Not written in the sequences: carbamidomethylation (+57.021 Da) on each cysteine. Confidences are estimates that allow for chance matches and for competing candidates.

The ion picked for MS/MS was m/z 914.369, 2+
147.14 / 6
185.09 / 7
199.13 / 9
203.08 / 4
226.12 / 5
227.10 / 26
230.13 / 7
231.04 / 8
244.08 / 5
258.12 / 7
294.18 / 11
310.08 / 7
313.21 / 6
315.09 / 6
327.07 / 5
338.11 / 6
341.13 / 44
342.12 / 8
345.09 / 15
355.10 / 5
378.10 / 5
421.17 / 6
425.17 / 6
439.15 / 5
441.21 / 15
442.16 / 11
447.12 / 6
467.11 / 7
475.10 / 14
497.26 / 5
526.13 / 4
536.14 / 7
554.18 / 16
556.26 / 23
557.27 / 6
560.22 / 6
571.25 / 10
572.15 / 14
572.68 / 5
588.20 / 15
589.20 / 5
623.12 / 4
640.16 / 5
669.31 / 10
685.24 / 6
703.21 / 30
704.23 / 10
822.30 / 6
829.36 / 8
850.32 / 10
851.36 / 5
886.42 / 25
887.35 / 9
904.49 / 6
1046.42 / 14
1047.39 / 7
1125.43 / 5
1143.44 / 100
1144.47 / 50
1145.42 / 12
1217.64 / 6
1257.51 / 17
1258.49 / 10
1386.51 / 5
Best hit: DDNPENPCGCIDFFK
Probability: 0.99
Competing matches: -
Modifications: only the fixed ones | Formula: C77H110N20O28S2 | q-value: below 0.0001 | Source protein: Uncharacterized protein (Tery_4045, Q10XG5) | Residues: 128-142 | Organism: Trichodesmium erythraeum
Matched peaks: y1 147.14, a2 203.08, b2 231.04, y2 294.18, b3-H2O 327.07, b3 345.09, b4-NH3 425.17, y3 441.21, b4 442.16, b5-NH3 554.18, y4 556.26, y4 iso1 557.27, b5 571.25, y9^2 572.15, y5 669.31, b6 685.24, y6 829.36, y7 886.42, y7 iso1 887.35, y8 1046.42, y8 iso1 1047.39, y9-H2O 1125.43, y9 1143.44, y9 iso1 1144.47, y10 1257.51, y10 iso1 1258.49, y11 1386.51

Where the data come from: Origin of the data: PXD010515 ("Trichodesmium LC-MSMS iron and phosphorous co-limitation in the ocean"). Species: Trichodesmium erythraeum IMS101. The sample: strain: IMS101. The peptides come from proteins digested with trypsin. For these measurements the instrument was Orbitrap Fusion. Fragments were measured at unit resolution, so match them within 0.5 m/z.